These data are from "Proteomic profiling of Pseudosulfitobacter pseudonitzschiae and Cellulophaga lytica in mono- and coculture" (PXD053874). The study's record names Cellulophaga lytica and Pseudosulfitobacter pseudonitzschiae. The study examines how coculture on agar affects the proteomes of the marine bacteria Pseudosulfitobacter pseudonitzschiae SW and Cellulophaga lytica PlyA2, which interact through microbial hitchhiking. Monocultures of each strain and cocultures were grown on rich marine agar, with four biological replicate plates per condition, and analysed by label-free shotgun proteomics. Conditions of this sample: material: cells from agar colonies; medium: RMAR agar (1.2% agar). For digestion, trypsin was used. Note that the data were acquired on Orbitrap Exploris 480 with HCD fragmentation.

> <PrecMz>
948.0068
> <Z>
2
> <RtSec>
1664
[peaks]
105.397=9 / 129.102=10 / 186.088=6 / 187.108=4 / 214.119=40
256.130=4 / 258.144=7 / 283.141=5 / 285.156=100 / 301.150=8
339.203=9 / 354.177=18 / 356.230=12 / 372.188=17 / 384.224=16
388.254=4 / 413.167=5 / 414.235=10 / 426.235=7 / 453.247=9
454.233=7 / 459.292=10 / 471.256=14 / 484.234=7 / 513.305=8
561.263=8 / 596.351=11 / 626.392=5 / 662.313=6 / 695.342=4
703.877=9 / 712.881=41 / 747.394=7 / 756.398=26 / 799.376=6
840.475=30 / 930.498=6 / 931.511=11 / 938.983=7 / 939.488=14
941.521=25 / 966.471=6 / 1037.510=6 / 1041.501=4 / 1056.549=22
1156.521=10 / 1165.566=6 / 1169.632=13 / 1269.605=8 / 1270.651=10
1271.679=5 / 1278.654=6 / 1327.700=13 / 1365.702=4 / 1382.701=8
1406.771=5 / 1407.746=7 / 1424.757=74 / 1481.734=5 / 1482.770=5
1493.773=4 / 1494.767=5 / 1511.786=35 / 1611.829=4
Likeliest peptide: VNAVSPGTIDTPFHAQIK - 99%
Modifications: none
Monoisotopic mass: 1893.9949 Da
Mass error: +2.2 ppm
Intensity explained: 72%
Taxon: Cellulophaga lytica
Observed mass: 1893.999 Da
Peaks accounted for: 129.102 -> y1-H2O; 186.088 -> internal NA; 187.108 -> internal VS; 214.119 -> b2; 256.130 -> internal PGT; 258.144 -> internal AVS; 285.156 -> b3; 356.230 -> a4; 372.188 -> internal NAVS; 384.224 -> b4; 388.254 -> y3; 453.247 -> b5-H2O; 454.233 -> b5-NH3; 459.292 -> y4; 471.256 -> b5; 484.234 -> internal FHAQ; 596.351 -> y5; 703.877 -> y13-H2O^2+; 712.881 -> y13^2+; 747.394 -> y14-H2O^2+; 756.398 -> y14^2+; 840.475 -> y7; 939.488 -> prec-NH3^2+; 941.521 -> y8; 1056.549 -> y9; 1169.632 -> y10; 1327.700 -> y12; 1424.757 -> y13; 1493.773 -> y14-H2O; 1494.767 -> y14-NH3; 1511.786 -> y14